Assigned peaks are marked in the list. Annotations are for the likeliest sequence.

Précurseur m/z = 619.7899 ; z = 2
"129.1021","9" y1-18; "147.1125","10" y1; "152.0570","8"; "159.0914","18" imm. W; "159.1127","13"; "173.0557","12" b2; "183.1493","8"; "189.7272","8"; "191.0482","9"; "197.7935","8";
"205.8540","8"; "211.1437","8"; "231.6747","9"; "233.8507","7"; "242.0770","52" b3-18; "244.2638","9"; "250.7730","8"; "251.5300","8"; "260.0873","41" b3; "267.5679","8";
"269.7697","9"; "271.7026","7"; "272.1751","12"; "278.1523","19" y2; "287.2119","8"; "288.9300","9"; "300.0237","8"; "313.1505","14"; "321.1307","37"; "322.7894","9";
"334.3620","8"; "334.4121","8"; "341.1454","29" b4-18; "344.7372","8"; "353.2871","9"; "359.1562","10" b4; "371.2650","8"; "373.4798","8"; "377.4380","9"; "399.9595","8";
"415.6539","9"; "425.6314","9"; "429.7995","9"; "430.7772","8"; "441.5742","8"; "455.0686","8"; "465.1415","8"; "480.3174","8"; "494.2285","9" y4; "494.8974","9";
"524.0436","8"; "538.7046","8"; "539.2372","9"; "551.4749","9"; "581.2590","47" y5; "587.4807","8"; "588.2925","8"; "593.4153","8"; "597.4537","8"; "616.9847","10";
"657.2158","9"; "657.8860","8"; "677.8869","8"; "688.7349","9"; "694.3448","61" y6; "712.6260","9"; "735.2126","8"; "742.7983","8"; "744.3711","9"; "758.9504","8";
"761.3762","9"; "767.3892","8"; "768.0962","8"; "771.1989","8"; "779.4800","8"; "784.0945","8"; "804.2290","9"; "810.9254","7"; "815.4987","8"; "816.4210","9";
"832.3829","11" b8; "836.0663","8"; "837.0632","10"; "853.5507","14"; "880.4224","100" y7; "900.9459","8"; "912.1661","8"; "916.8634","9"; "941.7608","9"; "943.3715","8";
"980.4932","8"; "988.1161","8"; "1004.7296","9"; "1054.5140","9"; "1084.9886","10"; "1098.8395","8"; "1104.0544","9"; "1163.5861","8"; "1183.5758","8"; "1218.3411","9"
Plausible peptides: {"DGSVWLSSEMK": "firm"}
Monoisotopic mass: 1237.5649 Da; Error: +0.3 ppm; Matched intensity: 36%; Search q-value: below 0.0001; Taxon: Chlamydomonas reinhardtii; Residues the ladder does not order: D1-G2

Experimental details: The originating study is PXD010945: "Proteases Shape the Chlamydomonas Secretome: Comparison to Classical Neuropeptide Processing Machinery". The sample originates from Chlamydomonas reinhardtii. Experimental condition: material: soluble secretome of mating gametes; extract: SDS-PAGE gel slice, tryptic digest. The digesting enzyme was trypsin. Tandem mass spectra were obtained on Orbitrap Fusion.